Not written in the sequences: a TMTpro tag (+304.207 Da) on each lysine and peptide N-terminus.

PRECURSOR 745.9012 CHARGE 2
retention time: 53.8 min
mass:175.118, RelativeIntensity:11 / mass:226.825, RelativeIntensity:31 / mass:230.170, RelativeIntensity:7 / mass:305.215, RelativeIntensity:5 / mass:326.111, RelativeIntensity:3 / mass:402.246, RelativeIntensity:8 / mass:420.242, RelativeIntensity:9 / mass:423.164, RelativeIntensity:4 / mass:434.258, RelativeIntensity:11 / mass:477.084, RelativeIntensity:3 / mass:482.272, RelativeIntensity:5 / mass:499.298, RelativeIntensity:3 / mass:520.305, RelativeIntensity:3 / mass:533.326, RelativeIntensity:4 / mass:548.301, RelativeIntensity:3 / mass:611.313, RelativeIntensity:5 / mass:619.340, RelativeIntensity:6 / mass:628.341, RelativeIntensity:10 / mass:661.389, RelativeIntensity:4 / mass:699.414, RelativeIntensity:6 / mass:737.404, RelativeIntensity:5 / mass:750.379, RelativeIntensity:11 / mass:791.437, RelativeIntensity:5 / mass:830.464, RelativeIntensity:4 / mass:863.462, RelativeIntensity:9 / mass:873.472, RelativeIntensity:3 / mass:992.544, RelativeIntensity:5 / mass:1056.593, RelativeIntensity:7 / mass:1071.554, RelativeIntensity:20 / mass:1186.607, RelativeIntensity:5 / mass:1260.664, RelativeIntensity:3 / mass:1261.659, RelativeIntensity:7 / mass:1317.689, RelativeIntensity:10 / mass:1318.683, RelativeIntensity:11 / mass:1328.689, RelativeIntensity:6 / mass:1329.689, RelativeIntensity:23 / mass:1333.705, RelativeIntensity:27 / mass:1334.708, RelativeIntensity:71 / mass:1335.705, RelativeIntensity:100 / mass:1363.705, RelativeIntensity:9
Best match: DQAMIPEVQR
ID confidence: firm
Competing matches: none close
PTMs: only the fixed ones
Mass error: -0.3 ppm
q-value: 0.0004
Observed mass: 1489.788 Da
Interpreted peaks: y1 at 175.12 | intact tag at 305.22 | y3 at 402.25 | b1 at 420.24 | a2 at 520.31 | b2 at 548.30 | y5-NH3 at 611.31 | b3 at 619.34 | y5 at 628.34 | b4 at 750.38 | b5 at 863.46 | y9 at 1071.55

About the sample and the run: The proteins were cleaved with trypsin. Source instrument: Orbitrap Fusion Lumos.